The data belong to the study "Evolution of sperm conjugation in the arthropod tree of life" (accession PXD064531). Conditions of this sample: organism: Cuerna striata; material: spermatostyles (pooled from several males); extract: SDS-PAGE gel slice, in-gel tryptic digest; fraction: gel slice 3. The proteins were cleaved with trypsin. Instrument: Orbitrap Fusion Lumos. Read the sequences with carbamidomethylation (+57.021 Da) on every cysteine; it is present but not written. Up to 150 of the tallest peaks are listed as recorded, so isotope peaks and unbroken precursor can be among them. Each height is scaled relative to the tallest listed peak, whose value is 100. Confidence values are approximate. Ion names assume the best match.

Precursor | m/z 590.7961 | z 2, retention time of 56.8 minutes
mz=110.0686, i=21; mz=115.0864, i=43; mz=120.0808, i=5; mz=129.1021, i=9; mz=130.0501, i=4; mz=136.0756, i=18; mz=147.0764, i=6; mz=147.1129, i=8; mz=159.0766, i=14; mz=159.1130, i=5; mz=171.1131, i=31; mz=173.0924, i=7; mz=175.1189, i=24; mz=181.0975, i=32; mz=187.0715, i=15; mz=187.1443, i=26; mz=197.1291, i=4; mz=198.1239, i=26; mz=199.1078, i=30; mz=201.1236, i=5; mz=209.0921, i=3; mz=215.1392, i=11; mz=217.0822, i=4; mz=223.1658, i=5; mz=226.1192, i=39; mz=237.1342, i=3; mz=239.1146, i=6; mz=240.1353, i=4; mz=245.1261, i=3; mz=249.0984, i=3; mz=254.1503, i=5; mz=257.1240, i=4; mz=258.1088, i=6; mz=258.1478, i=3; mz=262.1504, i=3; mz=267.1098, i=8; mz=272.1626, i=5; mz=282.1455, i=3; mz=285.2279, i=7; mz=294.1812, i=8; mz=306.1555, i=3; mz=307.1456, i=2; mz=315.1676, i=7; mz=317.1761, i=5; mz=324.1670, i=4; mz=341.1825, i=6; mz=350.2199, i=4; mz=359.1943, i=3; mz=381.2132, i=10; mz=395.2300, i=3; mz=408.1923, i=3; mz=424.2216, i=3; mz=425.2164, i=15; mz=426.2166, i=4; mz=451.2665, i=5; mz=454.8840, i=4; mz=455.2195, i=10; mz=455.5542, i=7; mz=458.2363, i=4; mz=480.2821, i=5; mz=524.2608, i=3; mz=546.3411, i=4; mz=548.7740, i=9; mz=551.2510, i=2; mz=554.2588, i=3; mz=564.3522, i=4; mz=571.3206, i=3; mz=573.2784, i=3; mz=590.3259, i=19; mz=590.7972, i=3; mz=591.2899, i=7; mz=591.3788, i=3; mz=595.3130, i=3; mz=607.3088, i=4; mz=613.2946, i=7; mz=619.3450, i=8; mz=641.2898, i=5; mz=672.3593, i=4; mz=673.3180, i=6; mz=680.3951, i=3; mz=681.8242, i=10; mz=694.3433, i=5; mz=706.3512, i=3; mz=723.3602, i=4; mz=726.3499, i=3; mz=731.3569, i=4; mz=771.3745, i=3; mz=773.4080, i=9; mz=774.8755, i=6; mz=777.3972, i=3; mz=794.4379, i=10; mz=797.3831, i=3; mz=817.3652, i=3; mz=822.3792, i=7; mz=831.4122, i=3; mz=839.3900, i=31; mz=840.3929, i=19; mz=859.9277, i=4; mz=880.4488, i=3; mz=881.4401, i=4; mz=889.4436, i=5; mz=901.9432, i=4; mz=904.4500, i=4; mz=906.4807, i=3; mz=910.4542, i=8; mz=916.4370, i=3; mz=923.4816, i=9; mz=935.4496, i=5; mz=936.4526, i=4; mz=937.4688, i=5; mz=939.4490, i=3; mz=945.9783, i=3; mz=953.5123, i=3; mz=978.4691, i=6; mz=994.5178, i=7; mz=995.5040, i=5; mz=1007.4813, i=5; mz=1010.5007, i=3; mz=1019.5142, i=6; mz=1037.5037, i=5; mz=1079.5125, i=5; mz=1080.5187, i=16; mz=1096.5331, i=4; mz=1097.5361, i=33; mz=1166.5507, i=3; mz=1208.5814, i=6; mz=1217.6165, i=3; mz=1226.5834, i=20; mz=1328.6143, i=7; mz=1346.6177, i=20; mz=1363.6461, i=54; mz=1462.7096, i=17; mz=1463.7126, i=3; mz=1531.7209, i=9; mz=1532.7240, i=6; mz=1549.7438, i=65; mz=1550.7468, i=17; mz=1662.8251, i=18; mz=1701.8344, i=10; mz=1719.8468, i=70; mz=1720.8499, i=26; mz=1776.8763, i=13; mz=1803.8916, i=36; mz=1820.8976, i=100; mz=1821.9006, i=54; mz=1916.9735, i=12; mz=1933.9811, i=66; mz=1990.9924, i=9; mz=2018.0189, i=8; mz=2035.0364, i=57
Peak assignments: 129.1021 is y1-H2O+, 136.0756 is Y immonium, 147.1129 is y1+, 159.0766 is a2+, 187.0715 is b2+, 258.1088 is b3+, 381.2132 is y3+, 480.2821 is y4+, 590.7972 is precursor++, 680.3951 is y6+, 794.4379 is y7+, 923.4816 is y8+, 994.5178 is y9+
Ranked matches:
  DAAENSLVAYK (90%)
Modifications: none
Monoisotopic mass: 1179.5772 Da
Precursor error: +0.4 ppm
Protein match: 14-3-3 protein epsilon (g.20796, A0A1B6GNF1)
Stretches of unproven order: D1-A2, S6-L7, A9-Y10